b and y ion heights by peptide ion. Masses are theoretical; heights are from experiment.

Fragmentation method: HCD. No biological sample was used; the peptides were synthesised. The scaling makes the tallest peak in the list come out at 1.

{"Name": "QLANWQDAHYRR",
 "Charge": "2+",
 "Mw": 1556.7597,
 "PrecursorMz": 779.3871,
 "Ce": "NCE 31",
 "ions": [[175.1190, 0.530, "y_1"], [242.1499, 0.140, "b_2"], [313.1870, 0.090, "b_3"], [331.2201, 0.040, "y_2"], [427.2299, 0.060, "b_4"], [494.2834, 0.050, "y_3"], [566.2758, 0.090, "y_8(2+)"], [613.3093, 0.040, "b_5"], [623.2972, 0.070, "y_9(2+)"], [631.3423, 0.030, "y_4"], [658.8158, 0.180, "y_10(2+)"], [692.3312, 0.110, "b_11(2+)"], [702.3794, 1.000, "y_5"], [715.3578, 0.230, "y_11(2+)"], [741.3679, 0.080, "b_6"], [817.4064, 0.070, "y_6"], [856.3948, 0.170, "b_7"], [1064.4908, 0.040, "b_9"], [1131.5443, 0.040, "y_8"], [1227.5542, 0.030, "b_10"], [1245.5872, 0.030, "y_9"], [1316.6243, 0.040, "y_10"], [1383.6553, 0.160, "b_11"]]}

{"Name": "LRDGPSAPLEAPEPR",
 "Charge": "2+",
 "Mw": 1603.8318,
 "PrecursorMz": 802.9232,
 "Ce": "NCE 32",
 "ions": [[175.1190, 0.120, "y_1"], [270.1924, 0.070, "b_2"], [272.1717, 1.000, "y_2"], [385.2194, 0.170, "b_3"], [498.2671, 0.060, "y_4"], [569.3042, 0.350, "y_5"], [626.3256, 0.030, "b_6"], [697.3628, 0.040, "b_7"], [698.3468, 0.040, "y_6"], [746.3812, 0.040, "y_14(2+)"], [794.4155, 0.140, "b_8"], [908.4836, 0.200, "y_8"], [979.5208, 0.050, "y_9"], [1036.5422, 0.300, "b_10"], [1107.5793, 0.130, "b_11"], [1220.6270, 0.170, "y_12"], [1333.6747, 0.710, "b_13"], [1335.6539, 0.090, "y_13"], [1430.7274, 0.030, "b_14"]]}

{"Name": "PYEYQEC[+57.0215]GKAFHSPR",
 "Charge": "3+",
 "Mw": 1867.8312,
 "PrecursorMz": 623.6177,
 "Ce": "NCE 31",
 "ions": [[175.1190, 0.050, "y_1"], [248.6350, 0.040, "y_4(2+)"], [261.1234, 0.410, "b_2"], [272.1717, 0.140, "y_2"], [322.1692, 0.020, "y_5(2+)"], [357.6877, 0.030, "y_6(2+)"], [359.2037, 0.220, "y_3"], [390.1660, 0.250, "b_3"], [421.7352, 0.040, "y_7(2+)"], [450.2459, 0.030, "y_8(2+)"], [496.2627, 0.200, "y_4"], [530.2613, 0.150, "y_9(2+)"], [553.2293, 0.060, "b_4"], [594.7826, 0.130, "y_10(2+)"], [613.7610, 0.030, "b_10(2+)"], [643.3311, 0.230, "y_5"], [658.8118, 0.190, "y_11(2+)"], [681.2878, 0.040, "b_5"], [714.3682, 0.290, "y_6"], [740.3435, 0.680, "y_12(2+)"], [755.8246, 0.020, "b_12(2+)"], [804.8648, 1.000, "y_13(2+)"], [810.3304, 0.050, "b_6"], [842.4631, 0.030, "y_7"], [886.3965, 0.810, "y_14(2+)"], [899.4846, 0.140, "y_8"], [1059.5153, 0.120, "y_9"], [1188.5579, 0.110, "y_10"], [1316.6165, 0.030, "y_11"]]}

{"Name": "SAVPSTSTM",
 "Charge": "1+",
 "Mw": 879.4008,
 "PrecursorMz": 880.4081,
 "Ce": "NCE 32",
 "ions": [[150.0583, 0.020, "y_1"], [159.0764, 0.050, "b_2"], [251.1060, 0.130, "y_2"], [258.1448, 0.090, "b_3"], [338.1380, 0.040, "y_3"], [439.1857, 0.060, "y_4"], [526.2177, 0.030, "y_5"], [543.2773, 0.010, "b_6"], [623.2705, 1.000, "y_6"], [722.3389, 0.070, "y_7"]]}

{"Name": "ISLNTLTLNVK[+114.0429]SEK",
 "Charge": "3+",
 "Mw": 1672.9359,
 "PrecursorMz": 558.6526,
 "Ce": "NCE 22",
 "ions": [[147.1128, 0.030, "y_1"], [201.1234, 0.300, "b_2"], [276.1554, 0.020, "y_2"], [314.2074, 0.010, "b_3"], [352.7005, 0.030, "y_5(2+)"], [363.1874, 0.140, "y_3"], [409.7220, 0.070, "y_6(2+)"], [428.2504, 0.030, "b_4"], [466.2640, 0.100, "y_7(2+)"], [516.7878, 0.100, "y_8(2+)"], [529.2980, 0.080, "b_5"], [573.3299, 0.040, "y_9(2+)"], [605.3253, 0.230, "y_4"], [623.8537, 0.100, "y_10(2+)"], [642.3821, 0.040, "b_6"], [656.3852, 0.020, "b_11(2+)"], [680.8752, 0.260, "y_11(2+)"], [704.3937, 0.100, "y_5"], [737.4172, 0.800, "y_12(2+)"], [743.4298, 0.060, "b_7"], [780.9332, 1.000, "y_13(2+)"], [818.4366, 0.280, "y_6"], [856.5139, 0.020, "b_8"], [931.5207, 0.140, "y_7"], [970.5568, 0.040, "b_9"], [1032.5684, 0.210, "y_8"], [1145.6525, 0.030, "y_9"], [1246.7002, 0.020, "y_10"]]}

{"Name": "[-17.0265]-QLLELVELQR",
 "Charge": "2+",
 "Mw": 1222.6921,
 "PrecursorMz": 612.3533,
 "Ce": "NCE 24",
 "ions": [[175.1190, 0.110, "y_1"], [225.1234, 0.010, "b_2"], [303.1775, 0.180, "y_2"], [322.6899, 0.010, "y_5(2+)"], [338.2074, 0.400, "b_3"], [379.2320, 0.020, "y_6(2+)"], [416.2616, 0.220, "y_3"], [443.7533, 0.070, "y_7(2+)"], [467.2500, 0.690, "b_4"], [500.2953, 0.100, "y_8(2+)"], [545.3042, 1.000, "y_4"], [580.3341, 0.530, "b_5"], [644.3726, 0.800, "y_5"], [679.4025, 0.230, "b_6"], [757.4567, 0.580, "y_6"], [808.4451, 0.070, "b_7"], [886.4993, 0.170, "y_7"], [921.5292, 0.010, "b_8"]]}

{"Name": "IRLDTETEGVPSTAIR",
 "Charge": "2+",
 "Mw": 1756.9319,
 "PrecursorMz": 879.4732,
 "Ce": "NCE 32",
 "ions": [[175.1190, 0.667, "y_1"], [498.3035, 1.000, "b_4"], [644.3726, 0.667, "y_6"], [800.4625, 0.667, "y_8"], [1030.5527, 0.333, "y_10"], [1114.5739, 0.667, "b_10"], [1260.6431, 1.000, "y_12"], [1488.7540, 0.333, "y_14"]]}

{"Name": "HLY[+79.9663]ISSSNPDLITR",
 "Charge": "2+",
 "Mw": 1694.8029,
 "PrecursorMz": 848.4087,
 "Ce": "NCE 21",
 "ions": [[175.1190, 0.100, "y_1"], [251.1503, 0.820, "b_2"], [276.1666, 0.320, "y_2"], [389.2507, 0.110, "y_3"], [494.1799, 0.440, "b_3"], [502.3347, 0.410, "y_4"], [607.2640, 0.540, "b_4"], [694.2960, 0.150, "b_5"], [714.4145, 0.550, "y_6"], [779.8793, 0.470, "y_13(2+)"], [828.4574, 0.170, "y_7"], [982.4030, 0.470, "b_8"], [1002.5214, 0.320, "y_9"], [1089.5535, 0.600, "y_10"], [1194.4827, 0.330, "b_10"], [1202.6376, 0.360, "y_11"], [1420.6509, 0.270, "b_12"], [1445.6672, 1.000, "y_12"]]}

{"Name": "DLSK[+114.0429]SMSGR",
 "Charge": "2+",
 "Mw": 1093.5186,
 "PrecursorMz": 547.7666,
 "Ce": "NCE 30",
 "ions": [[175.1190, 0.040, "y_1"], [229.1183, 0.250, "b_2"], [232.1404, 0.090, "y_2"], [316.1503, 0.060, "b_3"], [319.1725, 0.190, "y_3"], [390.1951, 0.130, "y_6(2+)"], [433.7111, 0.680, "y_7(2+)"], [450.2129, 0.210, "y_4"], [490.2531, 0.150, "y_8(2+)"], [537.2449, 1.000, "y_5"], [558.2882, 0.050, "b_4"], [645.3203, 0.010, "b_5"], [776.3607, 0.020, "b_6"], [779.3829, 0.310, "y_6"], [863.3928, 0.010, "b_7"], [866.4149, 0.700, "y_7"]]}

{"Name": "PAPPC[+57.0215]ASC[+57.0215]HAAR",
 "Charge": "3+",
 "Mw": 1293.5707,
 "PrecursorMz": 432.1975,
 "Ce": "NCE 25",
 "ions": [[169.0972, 0.160, "b_2"], [175.1190, 0.021, "y_1"], [227.6297, 0.021, "y_4(2+)"], [246.1561, 0.011, "y_2"], [317.1932, 0.043, "y_3"], [454.2521, 0.032, "y_4"], [466.6949, 0.053, "y_8(2+)"], [515.2213, 0.362, "y_9(2+)"], [563.7477, 1.000, "y_10(2+)"], [599.2662, 0.053, "y_11(2+)"], [614.2827, 0.011, "y_5"], [701.3148, 0.032, "y_6"], [772.3519, 0.032, "y_7"], [932.3825, 0.021, "y_8"], [1029.4353, 0.053, "y_9"]]}

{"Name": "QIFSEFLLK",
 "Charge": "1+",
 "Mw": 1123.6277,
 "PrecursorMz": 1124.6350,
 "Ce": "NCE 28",
 "ions": [[147.1128, 0.030, "y_1"], [242.1499, 0.230, "b_2"], [260.1969, 0.140, "y_2"], [373.2809, 0.230, "y_3"], [389.2183, 0.250, "b_3"], [476.2504, 0.120, "b_4"], [520.3494, 0.760, "y_4"], [605.2930, 0.480, "b_5"], [649.3920, 0.250, "y_5"], [736.4240, 0.420, "y_6"], [752.3614, 1.000, "b_6"], [865.4454, 0.890, "b_7"], [883.4924, 0.530, "y_7"], [978.5295, 0.440, "b_8"], [996.5764, 0.060, "y_8"]]}

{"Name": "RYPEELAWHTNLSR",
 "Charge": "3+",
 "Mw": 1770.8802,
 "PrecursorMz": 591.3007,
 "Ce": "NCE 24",
 "ions": [[364.1959, 0.500, "y_6(2+)"], [590.3256, 1.000, "y_5"], [727.3846, 1.000, "y_6"], [859.4308, 1.000, "b_7"]]}

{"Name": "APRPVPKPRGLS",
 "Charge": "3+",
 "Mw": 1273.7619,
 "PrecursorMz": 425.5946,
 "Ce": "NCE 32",
 "ions": [[106.0499, 0.050, "y_1"], [211.6292, 0.020, "b_4(2+)"], [261.1634, 0.030, "b_5(2+)"], [265.1583, 0.040, "y_5(2+)"], [309.6897, 0.010, "b_6(2+)"], [325.1983, 0.060, "b_3"], [377.7321, 0.060, "y_7(2+)"], [432.2565, 0.020, "y_4"], [521.3195, 0.750, "b_5"], [528.8249, 0.020, "b_10(2+)"], [529.3093, 1.000, "y_5"], [553.8433, 0.010, "y_10(2+)"], [585.3669, 0.050, "b_11(2+)"], [602.3697, 0.100, "y_11(2+)"], [657.4042, 0.090, "y_6"], [746.4672, 0.030, "b_7"], [754.4570, 0.160, "y_7"]]}